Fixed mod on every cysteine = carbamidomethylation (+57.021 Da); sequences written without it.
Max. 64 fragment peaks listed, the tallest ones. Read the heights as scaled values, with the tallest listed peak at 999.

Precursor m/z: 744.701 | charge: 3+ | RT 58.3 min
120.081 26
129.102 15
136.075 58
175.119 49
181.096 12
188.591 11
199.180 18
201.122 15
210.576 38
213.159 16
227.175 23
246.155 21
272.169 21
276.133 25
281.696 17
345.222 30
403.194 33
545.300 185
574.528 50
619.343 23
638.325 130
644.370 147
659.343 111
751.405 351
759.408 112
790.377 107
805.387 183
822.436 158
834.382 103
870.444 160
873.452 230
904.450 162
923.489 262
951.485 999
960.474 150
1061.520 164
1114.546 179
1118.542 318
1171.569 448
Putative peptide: [Gln->pyro-Glu]-QAIRDAIAEYGTSNDVAEVAR
Estimated probability: 0.99
Chemical formula: C94H150N28O35 | Bonds covered: 14 of 20 | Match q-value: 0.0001 | Precursor neutral mass: 2231.081 Da
Explained peaks:
120.081 26 ?
129.102 15 ?
136.075 58 imm Y
175.119 49 y1
181.096 12 ?
188.591 11 ?
199.180 18 ?
201.122 15 ?
210.576 38 ?
213.159 16 ?
227.175 23 ?
246.155 21 y2
272.169 21 ?
276.133 25 ?
281.696 17 ?
345.222 30 y3
403.194 33 ?
545.300 185 y5
574.528 50 ?
619.343 23 ?
638.325 130 b6
644.370 147 y6
659.343 111 ?
751.405 351 b7
759.408 112 y7
790.377 107 ?
805.387 183 ?
822.436 158 b8
834.382 103 ?
870.444 160 ?
873.452 230 y8
904.450 162 ?
923.489 262 a9
951.485 999 b9
960.474 150 y9
1061.520 164 y10
1114.546 179 b10
1118.542 318 y11
1171.569 448 b11

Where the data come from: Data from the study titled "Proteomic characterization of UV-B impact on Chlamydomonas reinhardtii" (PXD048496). Sample organism: Chlamydomonas reinhardtii. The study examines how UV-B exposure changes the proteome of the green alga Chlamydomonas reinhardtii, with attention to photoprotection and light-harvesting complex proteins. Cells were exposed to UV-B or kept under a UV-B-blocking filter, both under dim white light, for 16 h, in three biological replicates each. Conditions of this sample: material: cells, membrane-enriched pellet; treatment: control (UV-B blocked); time: 16 h; medium: High Salt Medium. The enzyme used for digestion was trypsin. Acquired on Q Exactive HF.